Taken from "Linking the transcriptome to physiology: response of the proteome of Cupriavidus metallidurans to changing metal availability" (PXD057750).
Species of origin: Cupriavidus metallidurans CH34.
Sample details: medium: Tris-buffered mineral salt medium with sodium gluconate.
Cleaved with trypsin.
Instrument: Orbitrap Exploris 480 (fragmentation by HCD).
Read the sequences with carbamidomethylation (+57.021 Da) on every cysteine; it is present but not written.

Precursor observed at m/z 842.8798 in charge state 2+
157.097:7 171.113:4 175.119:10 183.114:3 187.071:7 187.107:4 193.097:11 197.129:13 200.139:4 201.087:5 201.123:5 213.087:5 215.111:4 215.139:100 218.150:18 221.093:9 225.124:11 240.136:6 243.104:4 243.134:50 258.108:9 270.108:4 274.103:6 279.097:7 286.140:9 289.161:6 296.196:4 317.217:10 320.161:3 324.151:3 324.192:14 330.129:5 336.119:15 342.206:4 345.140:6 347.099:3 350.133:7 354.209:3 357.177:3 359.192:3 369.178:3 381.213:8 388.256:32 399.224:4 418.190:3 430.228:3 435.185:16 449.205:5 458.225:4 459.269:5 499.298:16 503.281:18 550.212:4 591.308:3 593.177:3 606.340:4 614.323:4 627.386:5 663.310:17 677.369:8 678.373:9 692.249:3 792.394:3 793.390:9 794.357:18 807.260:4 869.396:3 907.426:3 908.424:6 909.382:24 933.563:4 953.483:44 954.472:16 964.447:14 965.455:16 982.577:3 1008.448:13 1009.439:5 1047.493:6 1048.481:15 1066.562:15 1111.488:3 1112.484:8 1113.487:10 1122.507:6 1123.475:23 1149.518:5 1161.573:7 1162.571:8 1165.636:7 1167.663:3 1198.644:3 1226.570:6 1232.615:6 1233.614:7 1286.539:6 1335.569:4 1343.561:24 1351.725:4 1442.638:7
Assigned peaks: 218.150 (y2); 317.217 (y3); 388.256 (y4); 503.281 (y5); 663.310 (y6); 794.357 (y7); 909.382 (y8); 1008.448 (y9); 1123.475 (y10); 1286.539 (y11); 1343.561 (y12); 1442.638 (y13); 243.134 (b2); 342.206 (b3); 399.224 (b4); 200.139 (y2-H2O); 201.123 (y2-NH3); 225.124 (b2-H2O); 324.192 (b3-H2O); 381.213 (b4-H2O); 215.139 (a2); 157.097 (internal-VG); 171.113 (internal-AV); 187.071 (internal-N[Deamidated]A); 193.097 (internal-GY-CO); 221.093 (internal-GY); 279.097 (internal-YD); 286.140 (internal-N[Deamidated]AV); 320.161 (internal-VGY); 330.129 (internal-DVD); 336.119 (internal-GYD); 347.099 (internal-CN[Deamidated]A); 357.177 (internal-N[Deamidated]AVA); 435.185 (internal-VGYD)
Potential peptides:
  EIVGYDVDMCN[Deamidated]AVAK (confidence 0.99)
Bond coverage: 12 of 14
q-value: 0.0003
Protein match: Amino-acid-binding periplasmic abc transporter protein (Rmet_0690, Q1LQK0)
Protein's organism: Cupriavidus metallidurans
Precursor neutral mass: 1683.745 Da